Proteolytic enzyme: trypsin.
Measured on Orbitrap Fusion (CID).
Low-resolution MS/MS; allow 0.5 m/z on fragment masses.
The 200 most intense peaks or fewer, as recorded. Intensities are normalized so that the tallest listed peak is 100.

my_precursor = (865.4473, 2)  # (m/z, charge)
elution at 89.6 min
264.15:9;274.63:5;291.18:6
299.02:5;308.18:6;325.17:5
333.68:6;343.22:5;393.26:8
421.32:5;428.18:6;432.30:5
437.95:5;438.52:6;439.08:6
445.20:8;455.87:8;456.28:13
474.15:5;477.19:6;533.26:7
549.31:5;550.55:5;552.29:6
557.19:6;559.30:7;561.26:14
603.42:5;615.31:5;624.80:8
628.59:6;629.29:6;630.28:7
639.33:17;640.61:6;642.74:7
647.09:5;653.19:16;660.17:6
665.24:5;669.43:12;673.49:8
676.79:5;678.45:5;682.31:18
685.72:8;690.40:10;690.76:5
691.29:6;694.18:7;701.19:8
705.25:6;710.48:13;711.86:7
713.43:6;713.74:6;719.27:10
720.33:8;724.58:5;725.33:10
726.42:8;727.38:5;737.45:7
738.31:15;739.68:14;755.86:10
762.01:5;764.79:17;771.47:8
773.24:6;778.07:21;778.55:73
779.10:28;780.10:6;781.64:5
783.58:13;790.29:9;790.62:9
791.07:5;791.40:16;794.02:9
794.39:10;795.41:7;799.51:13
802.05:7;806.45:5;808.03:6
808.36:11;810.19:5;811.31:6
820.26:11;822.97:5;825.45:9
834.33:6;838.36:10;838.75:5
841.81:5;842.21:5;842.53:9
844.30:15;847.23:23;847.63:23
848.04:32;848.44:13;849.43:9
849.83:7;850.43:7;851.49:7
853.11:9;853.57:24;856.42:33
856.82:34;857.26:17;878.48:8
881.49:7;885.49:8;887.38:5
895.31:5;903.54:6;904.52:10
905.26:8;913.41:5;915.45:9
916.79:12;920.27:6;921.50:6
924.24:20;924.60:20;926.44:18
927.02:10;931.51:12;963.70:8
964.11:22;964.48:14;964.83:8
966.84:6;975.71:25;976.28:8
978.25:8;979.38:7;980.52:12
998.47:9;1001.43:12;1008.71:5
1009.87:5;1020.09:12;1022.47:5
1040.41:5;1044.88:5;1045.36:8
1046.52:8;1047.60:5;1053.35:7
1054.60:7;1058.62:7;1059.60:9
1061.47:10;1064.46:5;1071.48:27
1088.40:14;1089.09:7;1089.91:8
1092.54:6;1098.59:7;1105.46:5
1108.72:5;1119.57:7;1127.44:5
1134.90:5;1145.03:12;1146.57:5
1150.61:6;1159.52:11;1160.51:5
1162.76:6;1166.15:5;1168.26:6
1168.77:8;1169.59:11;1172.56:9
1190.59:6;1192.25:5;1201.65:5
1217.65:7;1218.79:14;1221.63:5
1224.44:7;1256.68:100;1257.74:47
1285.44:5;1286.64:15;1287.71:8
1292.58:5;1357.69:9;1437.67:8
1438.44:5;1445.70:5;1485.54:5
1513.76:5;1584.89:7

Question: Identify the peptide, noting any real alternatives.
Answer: {"ATISTPIAALTEEEQR": "99%"}

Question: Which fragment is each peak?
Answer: y3 at 432.30, b5-H2O at 456.28, b5 at 474.15, y4 at 561.26, y5 at 690.40, b8-H2O at 737.45, y6 at 791.40, precursor-H2O^2 at 856.82, y7 at 904.52, y9 at 1046.52, y9+i at 1047.60, y10 at 1159.52, y10+i at 1160.51, b12 at 1169.59, y11 at 1256.68, y11+i at 1257.74, y12 at 1357.69